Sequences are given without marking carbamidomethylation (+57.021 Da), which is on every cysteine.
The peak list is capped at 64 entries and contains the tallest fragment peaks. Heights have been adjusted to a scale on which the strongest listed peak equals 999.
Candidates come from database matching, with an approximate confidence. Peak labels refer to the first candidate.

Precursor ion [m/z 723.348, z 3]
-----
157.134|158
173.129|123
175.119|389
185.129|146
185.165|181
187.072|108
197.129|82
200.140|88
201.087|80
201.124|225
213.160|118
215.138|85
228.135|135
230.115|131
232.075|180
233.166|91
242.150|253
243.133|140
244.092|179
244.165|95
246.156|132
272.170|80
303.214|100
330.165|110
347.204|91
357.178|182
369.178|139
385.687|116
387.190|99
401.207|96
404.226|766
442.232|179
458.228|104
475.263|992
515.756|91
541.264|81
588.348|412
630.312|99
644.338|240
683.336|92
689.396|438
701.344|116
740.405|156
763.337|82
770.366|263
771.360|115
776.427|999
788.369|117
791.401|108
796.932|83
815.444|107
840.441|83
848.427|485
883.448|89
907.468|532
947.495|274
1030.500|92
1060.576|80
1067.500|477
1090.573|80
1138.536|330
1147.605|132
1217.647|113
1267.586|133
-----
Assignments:
175.12	y1
246.16	y2
347.20	y3
404.23	y4
475.26	y5
588.35	y6
689.40	y7
776.43	y8
907.47	y9
1067.50	y10
1138.54	y11
1267.59	y12
242.15	b2
357.18	b3
458.23	b4
630.31	b6
701.34	b7
1030.50	b10
541.26	b5-18
683.34	b7-18
770.37	b8-18
771.36	b8-17
883.45	b9-18
157.13	IA-28 internal
173.13	SL-28 internal
185.13	IA internal
197.13	TI-18 internal
201.09	EA internal
201.12	SL internal
215.14	TI internal
230.12	AAS internal
232.08	AC internal
243.13	LE internal
244.09	QD internal
330.17	SLE internal
401.21	ASLE internal
Sequences that fit:
* IQDTTAASLEACMSTIAGTAR (confidence 99%)
Theoretical neutral mass: 2167.0249 Da
Backbone bonds with an ion: 17 of 20
Source protein: Large ribosomal subunit protein uL11 (rplK, Q1D7U7)
Location: 120-140
Taxon: Myxococcus xanthus
Measured neutral mass: 2167.022 Da
Stretches of unproven order: I1-Q2, T5-A6, S8-L9

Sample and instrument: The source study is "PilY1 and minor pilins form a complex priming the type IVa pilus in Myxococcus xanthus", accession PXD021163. Organism of origin: Myxococcus xanthus DK 1622. Proteins were subjected to digestion with trypsin. Instrument | Q Exactive.